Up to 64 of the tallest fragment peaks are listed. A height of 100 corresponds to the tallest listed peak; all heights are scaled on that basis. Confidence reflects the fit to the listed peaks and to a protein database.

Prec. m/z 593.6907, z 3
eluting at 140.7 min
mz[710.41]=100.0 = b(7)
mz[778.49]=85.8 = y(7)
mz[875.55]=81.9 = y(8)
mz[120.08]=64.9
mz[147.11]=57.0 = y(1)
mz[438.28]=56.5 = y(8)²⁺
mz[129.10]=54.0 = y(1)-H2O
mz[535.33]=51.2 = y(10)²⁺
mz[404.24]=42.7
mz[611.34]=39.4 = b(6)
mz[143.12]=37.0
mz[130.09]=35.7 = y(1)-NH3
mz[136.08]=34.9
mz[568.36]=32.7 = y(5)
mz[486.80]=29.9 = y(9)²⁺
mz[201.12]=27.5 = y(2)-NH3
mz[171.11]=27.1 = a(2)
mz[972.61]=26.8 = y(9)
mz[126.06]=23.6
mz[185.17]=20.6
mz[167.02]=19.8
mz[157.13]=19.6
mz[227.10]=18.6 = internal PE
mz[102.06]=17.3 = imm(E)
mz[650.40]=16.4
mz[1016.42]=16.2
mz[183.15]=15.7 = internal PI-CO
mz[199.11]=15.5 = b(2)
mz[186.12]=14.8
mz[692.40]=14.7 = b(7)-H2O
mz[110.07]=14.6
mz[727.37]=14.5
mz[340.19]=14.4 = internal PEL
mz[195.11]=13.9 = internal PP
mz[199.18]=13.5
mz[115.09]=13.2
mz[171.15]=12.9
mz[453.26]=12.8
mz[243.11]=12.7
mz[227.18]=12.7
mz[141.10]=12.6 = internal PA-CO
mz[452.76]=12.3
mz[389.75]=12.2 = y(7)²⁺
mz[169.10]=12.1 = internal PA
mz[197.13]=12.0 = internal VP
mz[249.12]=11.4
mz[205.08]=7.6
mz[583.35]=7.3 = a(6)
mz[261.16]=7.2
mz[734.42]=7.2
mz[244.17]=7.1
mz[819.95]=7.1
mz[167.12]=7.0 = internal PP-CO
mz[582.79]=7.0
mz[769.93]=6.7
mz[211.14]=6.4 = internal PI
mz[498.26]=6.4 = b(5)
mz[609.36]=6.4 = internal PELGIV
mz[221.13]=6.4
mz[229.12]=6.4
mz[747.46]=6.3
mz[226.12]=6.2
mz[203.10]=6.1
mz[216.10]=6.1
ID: TPELGIVPPPPIPRPAK
Confidence: 0.99
Formula: C84H139N21O21
Theoretical neutral mass: 1778.0454 Da
Matched intensity: 63%
Cleavages seen: 9 of 16
Source protein: DENN domain-containing protein 1A (DENND1A, Q8TEH3)
Neutral mass: 1778.050 Da

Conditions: This sample is of Homo sapiens origin. The digestion used trypsin. Acquired with HCD fragmentation.